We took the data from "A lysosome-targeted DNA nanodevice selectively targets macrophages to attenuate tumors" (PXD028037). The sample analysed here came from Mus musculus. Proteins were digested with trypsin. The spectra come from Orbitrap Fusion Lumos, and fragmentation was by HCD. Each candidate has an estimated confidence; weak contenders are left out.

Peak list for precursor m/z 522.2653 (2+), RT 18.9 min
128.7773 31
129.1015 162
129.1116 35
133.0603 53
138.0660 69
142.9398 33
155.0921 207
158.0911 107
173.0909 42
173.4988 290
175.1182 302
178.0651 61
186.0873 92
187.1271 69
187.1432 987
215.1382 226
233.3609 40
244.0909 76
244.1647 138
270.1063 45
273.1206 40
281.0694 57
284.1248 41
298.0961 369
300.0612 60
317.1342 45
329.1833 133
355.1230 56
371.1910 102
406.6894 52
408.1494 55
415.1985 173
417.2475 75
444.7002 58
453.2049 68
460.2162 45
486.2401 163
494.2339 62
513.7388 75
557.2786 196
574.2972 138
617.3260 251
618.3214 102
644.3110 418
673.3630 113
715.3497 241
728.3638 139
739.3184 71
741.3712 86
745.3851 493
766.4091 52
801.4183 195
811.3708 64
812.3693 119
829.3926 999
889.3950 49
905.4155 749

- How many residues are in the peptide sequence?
  10 residues.

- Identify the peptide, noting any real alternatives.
  1) TINASASHSR - 0.99

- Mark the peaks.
  - 175.1182: y(1)
- 486.2401: y(4)
- 557.2786: y(5)
- 644.3110: y(6)
- 715.3497: y(7)
- 829.3926: y(8)
- 415.1985: y(8) 2+
- 215.1382: b(2)
- 329.1833: b(3)
- 158.0911: y(1)-NH3
- 811.3708: y(8)-H2O
- 812.3693: y(8)-NH3
- 406.6894: y(8)-NH3 2+
- 187.1432: a(2)
- 186.0873: internal NA
- 273.1206: internal NAS
- 129.1116: R immonium

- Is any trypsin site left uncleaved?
  There are none.

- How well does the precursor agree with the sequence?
  Referenced to the computed m/z of 522.2651, the error is +0.5 ppm.

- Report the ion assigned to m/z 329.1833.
  Peak m/z 329.1833 -> b(3): the first 3 residues (TIN), charge 1+.